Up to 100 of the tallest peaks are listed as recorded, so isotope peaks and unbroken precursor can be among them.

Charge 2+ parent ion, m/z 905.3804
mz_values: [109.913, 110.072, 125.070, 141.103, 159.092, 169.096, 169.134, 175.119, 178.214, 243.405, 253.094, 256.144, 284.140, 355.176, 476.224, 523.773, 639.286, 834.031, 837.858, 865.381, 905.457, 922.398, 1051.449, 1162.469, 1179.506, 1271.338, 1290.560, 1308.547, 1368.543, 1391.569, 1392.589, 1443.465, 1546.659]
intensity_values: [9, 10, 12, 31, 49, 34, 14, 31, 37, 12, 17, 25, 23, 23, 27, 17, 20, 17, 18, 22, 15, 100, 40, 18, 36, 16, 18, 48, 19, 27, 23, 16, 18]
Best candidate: APWM[Oxidation]EQEGPEYWDR, near certain
Elemental formula: C81H108N20O26S
Precursor error: -0.1 ppm
Intensity explained: 63%
Bond coverage: 10 of 13
Neutral mass: 1808.746 Da
Residues the ladder does not order: A1-P2, P9-E10, W12-D13
Peaks accounted for:
141.103  a2
159.092  immonium W
169.096  b2
175.119  y1
256.144  internal PW-CO
284.140  internal PW
355.176  b3
476.224  y3
639.286  y4
865.381  y6
922.398  y7
1051.449  y8
1162.469  y9-NH3
1179.506  y9
1308.547  y10

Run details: Proteins were cut into peptides with trypsin. Instrument = Orbitrap Fusion Lumos.